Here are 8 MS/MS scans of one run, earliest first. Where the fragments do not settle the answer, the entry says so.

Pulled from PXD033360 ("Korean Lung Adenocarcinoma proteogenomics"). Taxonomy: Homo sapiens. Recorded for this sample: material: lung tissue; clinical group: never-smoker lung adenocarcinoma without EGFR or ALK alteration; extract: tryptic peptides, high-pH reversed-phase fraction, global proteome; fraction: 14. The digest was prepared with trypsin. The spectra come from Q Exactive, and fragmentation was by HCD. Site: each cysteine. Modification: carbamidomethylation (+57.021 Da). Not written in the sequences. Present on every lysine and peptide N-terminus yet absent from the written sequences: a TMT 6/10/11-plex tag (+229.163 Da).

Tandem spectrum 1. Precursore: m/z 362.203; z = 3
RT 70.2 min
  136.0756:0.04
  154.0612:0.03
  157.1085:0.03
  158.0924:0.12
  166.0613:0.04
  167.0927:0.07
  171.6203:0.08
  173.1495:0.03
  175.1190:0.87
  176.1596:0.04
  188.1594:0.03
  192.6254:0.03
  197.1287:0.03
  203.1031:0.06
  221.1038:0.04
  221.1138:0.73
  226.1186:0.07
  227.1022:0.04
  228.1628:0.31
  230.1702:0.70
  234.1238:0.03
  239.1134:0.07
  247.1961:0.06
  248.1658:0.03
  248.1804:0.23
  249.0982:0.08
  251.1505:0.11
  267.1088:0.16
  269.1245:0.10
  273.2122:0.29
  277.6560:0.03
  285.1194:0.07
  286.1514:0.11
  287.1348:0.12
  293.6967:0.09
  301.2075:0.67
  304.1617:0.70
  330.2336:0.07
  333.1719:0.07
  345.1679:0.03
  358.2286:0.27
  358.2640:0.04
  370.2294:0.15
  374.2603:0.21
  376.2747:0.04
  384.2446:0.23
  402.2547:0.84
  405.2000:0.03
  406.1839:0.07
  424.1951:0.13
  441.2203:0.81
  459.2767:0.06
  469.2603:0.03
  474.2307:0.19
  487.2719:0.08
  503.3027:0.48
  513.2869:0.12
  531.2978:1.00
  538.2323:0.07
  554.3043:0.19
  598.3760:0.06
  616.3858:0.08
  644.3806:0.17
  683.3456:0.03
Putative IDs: unassigned
Observed mass: 1083.587 Da

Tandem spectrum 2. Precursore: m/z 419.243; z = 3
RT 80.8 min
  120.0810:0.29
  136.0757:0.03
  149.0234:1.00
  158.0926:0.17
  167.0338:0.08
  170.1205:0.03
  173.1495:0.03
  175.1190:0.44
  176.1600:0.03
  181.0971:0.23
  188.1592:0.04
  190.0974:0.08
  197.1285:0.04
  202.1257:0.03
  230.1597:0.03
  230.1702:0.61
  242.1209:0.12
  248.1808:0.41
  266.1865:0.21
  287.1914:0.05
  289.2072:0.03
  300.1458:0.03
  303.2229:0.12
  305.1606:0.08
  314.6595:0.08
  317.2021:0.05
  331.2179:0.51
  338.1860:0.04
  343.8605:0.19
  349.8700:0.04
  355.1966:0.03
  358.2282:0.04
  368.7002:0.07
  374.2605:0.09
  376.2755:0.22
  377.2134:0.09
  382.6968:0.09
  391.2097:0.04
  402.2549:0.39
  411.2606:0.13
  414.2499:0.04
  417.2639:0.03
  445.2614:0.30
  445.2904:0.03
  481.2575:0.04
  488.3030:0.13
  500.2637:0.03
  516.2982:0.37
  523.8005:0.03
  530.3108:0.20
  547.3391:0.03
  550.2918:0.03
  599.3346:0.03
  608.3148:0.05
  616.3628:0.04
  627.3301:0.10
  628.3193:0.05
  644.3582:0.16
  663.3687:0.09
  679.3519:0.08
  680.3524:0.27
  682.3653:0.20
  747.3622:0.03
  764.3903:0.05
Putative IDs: no confident match
Observed mass: 1254.707 Da

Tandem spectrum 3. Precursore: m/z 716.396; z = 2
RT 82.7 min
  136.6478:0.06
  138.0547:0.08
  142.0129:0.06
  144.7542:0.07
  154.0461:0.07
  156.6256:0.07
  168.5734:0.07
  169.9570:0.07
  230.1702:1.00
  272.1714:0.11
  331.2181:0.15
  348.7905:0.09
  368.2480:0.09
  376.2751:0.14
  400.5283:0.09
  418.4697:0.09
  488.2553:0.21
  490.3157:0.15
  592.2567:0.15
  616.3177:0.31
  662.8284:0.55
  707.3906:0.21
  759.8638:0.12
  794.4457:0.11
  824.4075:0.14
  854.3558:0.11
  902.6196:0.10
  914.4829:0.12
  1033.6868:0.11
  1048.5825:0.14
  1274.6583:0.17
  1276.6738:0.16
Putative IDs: no confident match
Observed mass: 1430.777 Da

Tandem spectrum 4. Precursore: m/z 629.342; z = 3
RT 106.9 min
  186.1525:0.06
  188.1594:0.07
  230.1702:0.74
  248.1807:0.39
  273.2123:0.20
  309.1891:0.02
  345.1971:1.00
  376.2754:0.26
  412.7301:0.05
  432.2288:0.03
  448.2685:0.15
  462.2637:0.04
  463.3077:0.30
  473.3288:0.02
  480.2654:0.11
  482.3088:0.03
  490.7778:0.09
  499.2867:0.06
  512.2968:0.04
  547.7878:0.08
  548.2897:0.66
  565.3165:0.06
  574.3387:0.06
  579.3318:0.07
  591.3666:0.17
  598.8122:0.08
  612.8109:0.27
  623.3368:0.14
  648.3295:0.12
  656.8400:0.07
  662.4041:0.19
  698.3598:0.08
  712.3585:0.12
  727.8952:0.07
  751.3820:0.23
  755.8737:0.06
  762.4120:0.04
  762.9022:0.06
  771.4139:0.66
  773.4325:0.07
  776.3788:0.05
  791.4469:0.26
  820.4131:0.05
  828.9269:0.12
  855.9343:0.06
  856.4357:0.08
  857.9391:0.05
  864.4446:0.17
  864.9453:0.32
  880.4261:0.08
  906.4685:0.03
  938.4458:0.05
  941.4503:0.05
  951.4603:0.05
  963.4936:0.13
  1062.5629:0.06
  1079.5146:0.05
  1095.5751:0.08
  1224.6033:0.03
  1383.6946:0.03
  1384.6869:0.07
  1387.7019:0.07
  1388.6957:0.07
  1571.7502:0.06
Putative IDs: unidentified
Observed mass: 1885.004 Da

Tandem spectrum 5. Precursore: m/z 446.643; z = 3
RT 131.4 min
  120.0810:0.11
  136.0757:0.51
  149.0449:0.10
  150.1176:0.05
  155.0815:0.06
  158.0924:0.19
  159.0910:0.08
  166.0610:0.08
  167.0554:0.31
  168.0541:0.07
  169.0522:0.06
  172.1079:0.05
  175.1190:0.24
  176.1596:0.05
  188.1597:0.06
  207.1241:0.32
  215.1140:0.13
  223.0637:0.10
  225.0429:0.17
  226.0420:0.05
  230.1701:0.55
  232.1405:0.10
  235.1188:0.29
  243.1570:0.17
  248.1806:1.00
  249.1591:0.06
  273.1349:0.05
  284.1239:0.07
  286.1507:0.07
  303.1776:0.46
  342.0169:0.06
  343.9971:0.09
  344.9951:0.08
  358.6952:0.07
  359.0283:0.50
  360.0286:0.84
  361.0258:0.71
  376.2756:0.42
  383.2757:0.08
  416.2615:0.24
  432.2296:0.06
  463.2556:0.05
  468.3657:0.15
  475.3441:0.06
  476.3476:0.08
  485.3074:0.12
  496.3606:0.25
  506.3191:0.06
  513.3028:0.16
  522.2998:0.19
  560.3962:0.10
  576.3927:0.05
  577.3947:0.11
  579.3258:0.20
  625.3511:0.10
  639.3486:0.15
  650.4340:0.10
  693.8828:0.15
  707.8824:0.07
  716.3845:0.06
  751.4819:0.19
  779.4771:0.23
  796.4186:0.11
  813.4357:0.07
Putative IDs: no confident match
Observed mass: 1336.907 Da

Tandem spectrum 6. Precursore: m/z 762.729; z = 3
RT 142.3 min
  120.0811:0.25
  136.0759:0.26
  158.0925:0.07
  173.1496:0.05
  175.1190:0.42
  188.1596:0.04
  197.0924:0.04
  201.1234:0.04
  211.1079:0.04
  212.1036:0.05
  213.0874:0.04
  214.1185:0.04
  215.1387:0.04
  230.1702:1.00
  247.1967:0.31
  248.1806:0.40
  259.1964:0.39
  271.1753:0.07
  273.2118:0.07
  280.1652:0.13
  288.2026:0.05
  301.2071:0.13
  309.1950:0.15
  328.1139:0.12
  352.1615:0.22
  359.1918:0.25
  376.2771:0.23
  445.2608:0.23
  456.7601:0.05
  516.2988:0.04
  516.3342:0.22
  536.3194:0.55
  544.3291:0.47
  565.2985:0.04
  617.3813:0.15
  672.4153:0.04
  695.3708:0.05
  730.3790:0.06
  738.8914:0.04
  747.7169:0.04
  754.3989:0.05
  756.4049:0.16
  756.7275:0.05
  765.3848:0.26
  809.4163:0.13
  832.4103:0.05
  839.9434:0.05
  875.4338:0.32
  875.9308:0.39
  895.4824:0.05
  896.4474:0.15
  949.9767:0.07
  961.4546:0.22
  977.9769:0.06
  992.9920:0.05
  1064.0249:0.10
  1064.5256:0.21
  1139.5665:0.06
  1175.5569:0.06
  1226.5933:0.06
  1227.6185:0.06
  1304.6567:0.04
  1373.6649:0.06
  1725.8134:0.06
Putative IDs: no confident match
Observed mass: 2285.165 Da

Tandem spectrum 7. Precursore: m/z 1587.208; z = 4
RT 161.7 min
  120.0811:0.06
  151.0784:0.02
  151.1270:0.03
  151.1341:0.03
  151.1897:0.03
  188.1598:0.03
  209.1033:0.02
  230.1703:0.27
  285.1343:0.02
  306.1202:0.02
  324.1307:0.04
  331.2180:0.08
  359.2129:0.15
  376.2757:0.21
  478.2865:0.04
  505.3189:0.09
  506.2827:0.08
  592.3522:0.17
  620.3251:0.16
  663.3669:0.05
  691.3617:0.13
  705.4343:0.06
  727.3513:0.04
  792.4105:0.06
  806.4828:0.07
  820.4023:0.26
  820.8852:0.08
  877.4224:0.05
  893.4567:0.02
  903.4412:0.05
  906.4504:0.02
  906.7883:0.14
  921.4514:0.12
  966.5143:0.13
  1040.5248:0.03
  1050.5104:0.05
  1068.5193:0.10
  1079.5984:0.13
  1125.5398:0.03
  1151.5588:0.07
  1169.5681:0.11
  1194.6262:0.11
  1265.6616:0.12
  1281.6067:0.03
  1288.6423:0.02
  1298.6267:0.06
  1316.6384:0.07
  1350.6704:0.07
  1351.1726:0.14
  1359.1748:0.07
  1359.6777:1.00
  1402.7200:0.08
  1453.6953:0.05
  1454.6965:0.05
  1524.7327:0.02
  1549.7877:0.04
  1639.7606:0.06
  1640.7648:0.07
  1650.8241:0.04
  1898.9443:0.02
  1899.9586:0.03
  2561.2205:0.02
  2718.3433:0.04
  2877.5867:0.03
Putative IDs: unidentified
Observed mass: 6344.803 Da

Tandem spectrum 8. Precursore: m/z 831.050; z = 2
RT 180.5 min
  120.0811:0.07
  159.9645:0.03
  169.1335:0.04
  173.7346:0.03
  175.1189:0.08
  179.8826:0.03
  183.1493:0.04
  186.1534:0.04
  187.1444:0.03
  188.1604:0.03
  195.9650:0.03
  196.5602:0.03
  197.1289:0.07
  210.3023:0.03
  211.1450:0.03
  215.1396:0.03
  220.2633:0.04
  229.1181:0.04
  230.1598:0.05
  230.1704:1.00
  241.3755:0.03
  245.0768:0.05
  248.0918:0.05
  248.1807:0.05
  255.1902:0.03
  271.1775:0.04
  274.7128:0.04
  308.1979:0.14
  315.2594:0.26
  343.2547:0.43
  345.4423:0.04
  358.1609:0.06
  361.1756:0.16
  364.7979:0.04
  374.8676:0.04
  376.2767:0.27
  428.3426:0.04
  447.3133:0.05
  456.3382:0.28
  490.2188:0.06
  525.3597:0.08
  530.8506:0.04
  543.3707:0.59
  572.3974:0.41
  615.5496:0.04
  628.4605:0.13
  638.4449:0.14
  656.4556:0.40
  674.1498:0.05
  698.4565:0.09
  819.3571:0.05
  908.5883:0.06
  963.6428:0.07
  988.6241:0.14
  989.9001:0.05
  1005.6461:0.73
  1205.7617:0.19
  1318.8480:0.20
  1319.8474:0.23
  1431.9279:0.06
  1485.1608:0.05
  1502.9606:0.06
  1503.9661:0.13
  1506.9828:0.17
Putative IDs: {"LLSLPPLPVITLR": "good"}
Observed mass: 1660.085 Da; Order not shown by the fragments: P6-L7, P8-L12
Ions assigned: 169.1335 internal PV-CO | 175.1189 y1 | 183.1493 internal LP-CO | 187.1444 internal IT-CO | 197.1289 internal PV | 211.1450 internal LP | 215.1396 internal IT | 230.1704 cleaved tag | 271.1775 y2-NH3 | 308.1979 internal LPP | 315.2594 a1 | 343.2547 b1 | 428.3426 a2 | 456.3382 b2 | 525.3597 b3-H2O | 543.3707 b3 | 628.4605 a4 | 638.4449 b4-H2O | 656.4556 b4 | 698.4565 y6 | 908.5883 y8 | 963.6428 b7 | 988.6241 y9-NH3 | 1005.6461 y9 | 1205.7617 y11 | 1318.8480 y12 | 1319.8474 y12 iso1